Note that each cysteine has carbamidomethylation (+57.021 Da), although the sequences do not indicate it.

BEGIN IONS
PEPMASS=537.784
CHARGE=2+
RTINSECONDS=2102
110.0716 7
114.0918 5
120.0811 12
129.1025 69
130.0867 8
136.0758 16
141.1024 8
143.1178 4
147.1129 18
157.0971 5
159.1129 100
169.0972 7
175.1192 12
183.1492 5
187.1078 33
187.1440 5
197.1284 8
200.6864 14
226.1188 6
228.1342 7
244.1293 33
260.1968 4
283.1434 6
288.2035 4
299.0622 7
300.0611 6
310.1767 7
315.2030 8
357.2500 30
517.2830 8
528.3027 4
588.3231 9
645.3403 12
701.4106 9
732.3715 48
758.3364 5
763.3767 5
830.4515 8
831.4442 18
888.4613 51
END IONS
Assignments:
129.1025 → y1-18
130.0867 → y1-17
147.1129 → y1
157.0971 → int VG
159.1129 → a2
169.0972 → b2-18
187.1078 → b2
226.1188 → b3-18
244.1293 → b3
260.1968 → y2
357.2500 → y3
517.2830 → y4
588.3231 → y5
645.3403 → y6
732.3715 → y7
831.4442 → y8
888.4613 → y9
Shortlist:
1) SVGVSGACPLK, 99%
Mods: only the fixed ones
Share of listed intensity explained: 73%
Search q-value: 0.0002
Species: Tenebrio molitor

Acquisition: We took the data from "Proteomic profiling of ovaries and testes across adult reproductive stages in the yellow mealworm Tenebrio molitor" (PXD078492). Species of origin: Tenebrio molitor. Sample conditions: material: ovary; time: 1 days post-eclosion. The protein sample was treated with trypsin for digestion. The spectra come from Q Exactive HF, and fragmentation was by HCD.